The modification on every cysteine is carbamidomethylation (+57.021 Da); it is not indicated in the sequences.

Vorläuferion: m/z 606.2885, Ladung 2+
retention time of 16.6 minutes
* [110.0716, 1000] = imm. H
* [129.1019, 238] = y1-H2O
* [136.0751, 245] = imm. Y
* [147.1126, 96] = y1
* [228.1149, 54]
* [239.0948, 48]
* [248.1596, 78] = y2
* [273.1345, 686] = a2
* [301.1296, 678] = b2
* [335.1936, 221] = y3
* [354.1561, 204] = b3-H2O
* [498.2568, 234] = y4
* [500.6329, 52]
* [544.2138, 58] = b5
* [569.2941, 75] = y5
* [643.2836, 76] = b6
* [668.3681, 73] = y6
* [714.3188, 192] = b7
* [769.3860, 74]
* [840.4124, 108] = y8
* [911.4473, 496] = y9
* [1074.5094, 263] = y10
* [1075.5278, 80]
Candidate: HYAGDVAYSTK
Chance of being right: 99%
Other possibilities: -
Modified residues: none; Formula: C54H78N14O18; Calculated monoisotopic mass: 1210.5619 Da; Explained intensity: 94%; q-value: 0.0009; Order taken from the database: G4-D5

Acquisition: The sample: organism: Medusavirus; material: purified virus particles; extract: whole virion proteins, tryptic digest; genome: AP018495. The protease here was trypsin. MS instrument: Q Exactive Plus.